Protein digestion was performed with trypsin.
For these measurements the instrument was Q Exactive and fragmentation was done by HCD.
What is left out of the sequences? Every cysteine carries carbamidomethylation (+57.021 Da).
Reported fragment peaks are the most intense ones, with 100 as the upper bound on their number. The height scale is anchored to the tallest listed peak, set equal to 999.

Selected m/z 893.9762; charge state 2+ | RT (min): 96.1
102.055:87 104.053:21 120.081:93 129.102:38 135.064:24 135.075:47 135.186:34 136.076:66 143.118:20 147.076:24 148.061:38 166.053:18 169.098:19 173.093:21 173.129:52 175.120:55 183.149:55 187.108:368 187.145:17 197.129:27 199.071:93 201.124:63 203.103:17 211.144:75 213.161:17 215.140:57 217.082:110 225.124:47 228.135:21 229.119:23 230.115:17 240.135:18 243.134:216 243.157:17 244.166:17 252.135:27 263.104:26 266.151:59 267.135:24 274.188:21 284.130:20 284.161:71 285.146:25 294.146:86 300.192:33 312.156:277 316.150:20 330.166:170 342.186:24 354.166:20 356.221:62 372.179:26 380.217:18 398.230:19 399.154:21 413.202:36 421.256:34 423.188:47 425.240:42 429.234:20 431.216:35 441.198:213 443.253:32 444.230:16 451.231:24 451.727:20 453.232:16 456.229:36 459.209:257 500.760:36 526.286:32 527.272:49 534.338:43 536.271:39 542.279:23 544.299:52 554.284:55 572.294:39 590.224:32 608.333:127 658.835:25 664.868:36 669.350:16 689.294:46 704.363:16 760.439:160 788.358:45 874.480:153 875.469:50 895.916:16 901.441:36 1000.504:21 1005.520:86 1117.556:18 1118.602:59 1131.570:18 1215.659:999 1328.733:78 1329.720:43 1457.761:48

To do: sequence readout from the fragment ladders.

Given a precursor m/z of 893.9762 and a charge of 2+, the neutral mass equals 1785.938 Da.

Here is the y series, read from the C-terminus and starting from water plus a proton (19.018):
y1 175.120: +156.102 = R
y2 274.188: +99.068 = V
y3 421.256: +147.068 = F
y4 534.338: +113.082 = L/I
y6 760.439: +226.101 = perhaps E + P (order unknown)
y7 874.480: +114.041 = N
y8 1005.520: +131.040 = M
y9 1118.602: +113.082 = L/I
y10 1215.659: +97.057 = P
y11 1328.733: +113.074 = L/I
What is left from the last y ion to MH+: 458.21 = an unread stretch

b series read N-terminus first; origin at a proton (1.007):
b2 217.082: +216.075 = perhaps D + T, or E + S (order unknown)
b3 330.166: +113.084 = L/I
b4 459.209: +129.043 = E
b5 572.294: +113.085 = L/I
b6 669.350: +97.056 = P

What the steps support is [216.075 Da]LELPLMN[226.101 Da]LFVR; they leave the rest open. L stands for leucine or isoleucine, which have the same mass.

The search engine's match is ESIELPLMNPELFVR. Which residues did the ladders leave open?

Gap 216.075 -> ES (216.075)
Gap 226.101 -> PE (226.095)
The peptide's calculated mass is 1785.934 Da.

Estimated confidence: 99%
Ions assigned: {"102.055": "a1", "104.053": "imm M", "120.081": "imm F", "173.129": "internal-SI-28", "175.120": "y1", "183.149": "internal-LP-28", "199.071": "b2-18", "201.124": "internal-SI", "211.144": "internal-LP", "215.140": "internal-IE-28", "217.082": "b2", "225.124": "internal-IE-18", "243.134": "internal-IE", "274.188": "y2", "312.156": "b3-18", "330.166": "b3", "342.186": "internal-PLM", "356.221": "internal-IEL", "421.256": "y3", "429.234": "y7-17^2+", "431.216": "a4", "441.198": "b4-18", "443.253": "internal-SIEL", "456.229": "internal-PLMN", "459.209": "b4", "534.338": "y4", "544.299": "a5", "554.284": "b5-18", "572.294": "b5", "608.333": "y10^2+", "664.868": "y11^2+", "669.350": "b6", "760.439": "y6", "874.480": "y7", "1005.520": "y8", "1118.602": "y9", "1215.659": "y10", "1328.733": "y11"}